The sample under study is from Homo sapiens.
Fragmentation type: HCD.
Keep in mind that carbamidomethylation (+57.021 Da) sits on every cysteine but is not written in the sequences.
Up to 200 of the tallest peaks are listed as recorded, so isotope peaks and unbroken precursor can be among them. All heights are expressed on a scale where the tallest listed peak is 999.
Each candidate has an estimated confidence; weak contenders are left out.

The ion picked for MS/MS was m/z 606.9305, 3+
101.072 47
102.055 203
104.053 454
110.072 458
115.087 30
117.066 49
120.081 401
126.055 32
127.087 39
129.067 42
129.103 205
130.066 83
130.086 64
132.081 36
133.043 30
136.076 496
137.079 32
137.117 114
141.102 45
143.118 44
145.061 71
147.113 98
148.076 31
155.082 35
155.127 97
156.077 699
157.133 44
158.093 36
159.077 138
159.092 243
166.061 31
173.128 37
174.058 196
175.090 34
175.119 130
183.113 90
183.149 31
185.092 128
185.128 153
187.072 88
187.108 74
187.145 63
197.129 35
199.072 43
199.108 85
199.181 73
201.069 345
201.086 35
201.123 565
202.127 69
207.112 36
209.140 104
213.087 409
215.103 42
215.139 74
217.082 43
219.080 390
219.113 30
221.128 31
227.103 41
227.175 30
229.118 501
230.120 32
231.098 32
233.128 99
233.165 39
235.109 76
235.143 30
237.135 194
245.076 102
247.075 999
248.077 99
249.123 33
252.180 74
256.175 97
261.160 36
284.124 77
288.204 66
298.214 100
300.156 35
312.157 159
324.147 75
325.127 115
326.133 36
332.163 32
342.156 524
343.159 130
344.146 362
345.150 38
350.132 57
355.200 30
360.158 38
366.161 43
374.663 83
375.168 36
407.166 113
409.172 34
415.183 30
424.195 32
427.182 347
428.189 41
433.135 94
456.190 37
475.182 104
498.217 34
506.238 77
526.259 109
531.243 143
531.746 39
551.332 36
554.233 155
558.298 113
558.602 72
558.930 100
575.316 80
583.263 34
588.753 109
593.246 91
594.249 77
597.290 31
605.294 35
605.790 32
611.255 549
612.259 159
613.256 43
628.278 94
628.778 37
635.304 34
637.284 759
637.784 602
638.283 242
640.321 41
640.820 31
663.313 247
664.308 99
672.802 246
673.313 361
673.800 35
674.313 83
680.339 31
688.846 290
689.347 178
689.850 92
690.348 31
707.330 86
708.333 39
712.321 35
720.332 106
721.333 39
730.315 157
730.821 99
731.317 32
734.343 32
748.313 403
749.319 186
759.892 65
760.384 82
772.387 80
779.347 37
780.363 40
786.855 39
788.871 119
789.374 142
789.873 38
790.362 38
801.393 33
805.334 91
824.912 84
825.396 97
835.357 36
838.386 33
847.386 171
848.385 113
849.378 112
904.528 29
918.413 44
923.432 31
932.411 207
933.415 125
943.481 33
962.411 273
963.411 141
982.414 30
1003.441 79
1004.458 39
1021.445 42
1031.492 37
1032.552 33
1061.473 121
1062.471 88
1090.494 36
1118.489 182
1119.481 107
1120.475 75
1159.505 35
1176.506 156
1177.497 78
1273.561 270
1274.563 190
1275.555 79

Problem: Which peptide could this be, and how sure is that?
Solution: MDIDAPDVDVHGPDWH
Posterior probability: 0.99

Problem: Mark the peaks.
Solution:
- 104.053: imm(M)
- 110.072: imm(H)
- 127.087: GP-CO internal
- 155.082: GP internal
- 156.077: y1
- 159.077: DA-CO internal
- 159.092: imm(W)
- 185.092: PD-CO internal
- 187.072: DA internal
- 187.108: DV-CO internal
- 201.123: DI-CO internal
- 202.127: DI-CO internal M+1
- 209.140: VH-CO internal
- 213.087: PD internal
- 215.103: DV internal
- 219.080: a2
- 229.118: DI internal
- 230.120: DI internal M+1
- 237.135: VH internal
- 247.075: b2
- 248.077: b2 M+1
- 284.124: DAP internal
- 300.156: IDA internal
- 312.157: PDV internal
- 324.147: y2-H2O
- 332.163: a3
- 342.156: y2
- 343.159: y2 M+1
- 344.146: DID internal
- 345.150: DID internal M+1
- 360.158: b3
- 374.663: y6++
- 375.168: y6++ M+1
- 407.166: HGPD internal
- 415.183: DIDA internal
- 424.195: y7++
- 427.182: PDVD internal
- 428.189: PDVD internal M+1
- 456.190: GPDW internal
- 475.182: b4
- 531.243: y9++
- 531.746: y9++ M+1
- 554.233: y4
- 588.753: y10++
- 593.246: y5-H2O
- 611.255: y5
- 612.259: y5 M+1
- 613.256: y5 M+2
- 628.278: y11-H2O++
- 628.778: y11-H2O++ M+1
- 637.284: y11++
- 637.784: y11++ M+1
- 638.283: y11++ M+2
- 663.313: PDVDVH internal
- 672.802: y12++
- 730.315: y13++
- 730.821: y13++ M+1
- 731.317: y13++ M+2
- 748.313: y6
- 749.319: y6 M+1
- 786.855: y14++
- 847.386: y7
- 848.385: y7 M+1
- 962.411: y8
- 963.411: y8 M+1
- 1061.473: y9
- 1062.471: y9 M+1
- 1176.506: y10
- 1273.561: y11
- 1274.563: y11 M+1

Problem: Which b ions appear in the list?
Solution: b2, b3 and b4.

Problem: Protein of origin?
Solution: Neuroblast differentiation-associated protein AHNAK (AHNAK, Q09666), residues 2030 to 2045.

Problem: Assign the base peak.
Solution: At m/z 247.075: b2, corresponding to the first 2 residues (MD), charge 1+.

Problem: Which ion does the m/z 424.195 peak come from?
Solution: m/z 424.195 is labelled y7++, which refers to the last 7 residues (VHGPDWH), charge 2+.